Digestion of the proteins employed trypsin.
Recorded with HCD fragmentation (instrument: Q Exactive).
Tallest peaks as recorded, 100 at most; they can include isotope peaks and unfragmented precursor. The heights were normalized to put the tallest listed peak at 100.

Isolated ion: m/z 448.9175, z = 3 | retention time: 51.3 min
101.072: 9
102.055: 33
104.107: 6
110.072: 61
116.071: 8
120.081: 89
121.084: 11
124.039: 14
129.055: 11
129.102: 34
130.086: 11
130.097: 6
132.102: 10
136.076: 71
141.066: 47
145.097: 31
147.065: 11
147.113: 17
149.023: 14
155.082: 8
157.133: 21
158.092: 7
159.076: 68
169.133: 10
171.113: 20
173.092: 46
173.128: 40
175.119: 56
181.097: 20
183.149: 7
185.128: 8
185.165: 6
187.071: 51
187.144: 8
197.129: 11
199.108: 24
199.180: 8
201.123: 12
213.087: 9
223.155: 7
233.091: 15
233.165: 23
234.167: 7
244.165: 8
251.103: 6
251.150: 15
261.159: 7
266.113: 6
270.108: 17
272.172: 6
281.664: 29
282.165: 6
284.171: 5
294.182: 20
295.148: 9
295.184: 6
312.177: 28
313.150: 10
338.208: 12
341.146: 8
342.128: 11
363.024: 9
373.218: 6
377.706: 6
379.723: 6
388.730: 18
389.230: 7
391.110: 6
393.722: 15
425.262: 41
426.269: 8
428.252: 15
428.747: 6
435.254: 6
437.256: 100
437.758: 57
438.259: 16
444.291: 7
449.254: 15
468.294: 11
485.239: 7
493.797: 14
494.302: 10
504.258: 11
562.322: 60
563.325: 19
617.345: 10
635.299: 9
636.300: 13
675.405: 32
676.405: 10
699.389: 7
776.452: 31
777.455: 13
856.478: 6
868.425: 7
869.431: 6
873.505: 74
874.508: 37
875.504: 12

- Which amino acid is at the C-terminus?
  Arginine, i.e. R.

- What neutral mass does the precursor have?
  The neutral mass is 1343.731 Da, from (m/z − 1.00728) × 3.

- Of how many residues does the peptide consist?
  The peptide has 12 residues.

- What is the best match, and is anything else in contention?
  GETALPTLHIHR
Certainty: very high

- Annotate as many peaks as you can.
  437.256 [y7++] | 873.505 [y7] | 159.076 [a2] | 110.072 [immonium H] | 562.322 [y4] | 437.758 [y7++ M+1] | 175.119 [y1] | 187.071 [b2] | 173.092 [int(TA)] | 425.262 [y3] | 874.508 [y7 M+1] | 102.055 [immonium E] | 675.405 [y5] | 145.097 [int(TA-CO)] | 776.452 [y6] | 281.664 [y4++] | 312.177 [y2] | 199.108 [int(PT)] | 157.133 [int(AL-CO)] | 171.113 [int(PT-CO)] | 181.097 [int(PT-H2O)] | 563.325 [y4 M+1] | 388.730 [y6++] | 270.108 [b3-H2O] | 438.259 [y7++ M+2] | 449.254 [int(PTLH)] | 251.150 [int(LH)] | 428.252 [y7-H2O++] | 493.797 [y8++] | 777.455 [y6 M+1] | 875.504 [y7 M+2] | 338.208 [y5++] | 494.302 [y8++ M+1] | 676.405 [y5 M+1] | 295.148 [y2-NH3] | 341.146 [b4-H2O] | 155.082 [int(TA-H2O)] | 185.128 [int(AL)] | 389.230 [y6++ M+1] | 699.389 [int(PTLHIH)] | 158.092 [y1-NH3] | 223.155 [int(LH-CO)] | 282.165 [y4++ M+1] | 856.478 [y7-NH3] | 379.723 [y6-H2O++] | 428.747 [y7-NH3++]